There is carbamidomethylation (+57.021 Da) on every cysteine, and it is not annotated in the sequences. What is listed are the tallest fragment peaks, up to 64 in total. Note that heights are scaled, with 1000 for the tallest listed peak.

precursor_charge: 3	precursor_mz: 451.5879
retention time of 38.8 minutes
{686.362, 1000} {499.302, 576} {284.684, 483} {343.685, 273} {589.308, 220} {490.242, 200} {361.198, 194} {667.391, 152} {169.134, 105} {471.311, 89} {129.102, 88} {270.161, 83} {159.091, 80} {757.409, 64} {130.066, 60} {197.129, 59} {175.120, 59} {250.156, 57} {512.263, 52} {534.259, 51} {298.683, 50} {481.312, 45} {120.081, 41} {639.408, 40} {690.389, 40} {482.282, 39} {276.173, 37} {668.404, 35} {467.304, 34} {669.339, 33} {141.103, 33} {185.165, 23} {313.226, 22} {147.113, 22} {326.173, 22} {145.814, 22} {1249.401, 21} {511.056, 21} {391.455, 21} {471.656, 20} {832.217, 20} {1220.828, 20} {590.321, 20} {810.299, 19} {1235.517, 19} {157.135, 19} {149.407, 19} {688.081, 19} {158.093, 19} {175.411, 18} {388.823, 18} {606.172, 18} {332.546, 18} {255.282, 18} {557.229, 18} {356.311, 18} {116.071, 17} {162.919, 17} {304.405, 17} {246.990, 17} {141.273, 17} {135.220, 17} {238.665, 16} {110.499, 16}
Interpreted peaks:
158.093: y1-NH3
159.091: Imm-W
169.134: int PV-CO
175.120: y1
197.129: int PV
250.156: b4++
298.683: b5++
313.226: b3
326.173: int PVE
343.685: y5++
361.198: y2
471.311: a4
482.282: b4-NH3
490.242: y3
499.302: b4
512.263: y8-NH3++
589.308: y4
667.391: b6
669.339: y5-NH3
686.362: y5
757.409: y6
Peptide matches:
* KLAWPAPVEWR	secure
Modifications: none
Formula: C66H97N17O14
Theoretical neutral mass: 1351.7401 Da
Bond coverage: 8 of 10
Protein: Semaphorin-3B (SEMA3B, Q13214)
Position in protein: 89-99
Species: Homo sapiens
Neutral mass: 1351.742 Da
Order taken from the database: K1-A3

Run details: The sample material stems from Homo sapiens. The proteins underwent trypsin digestion. MS/MS fragmentation: HCD.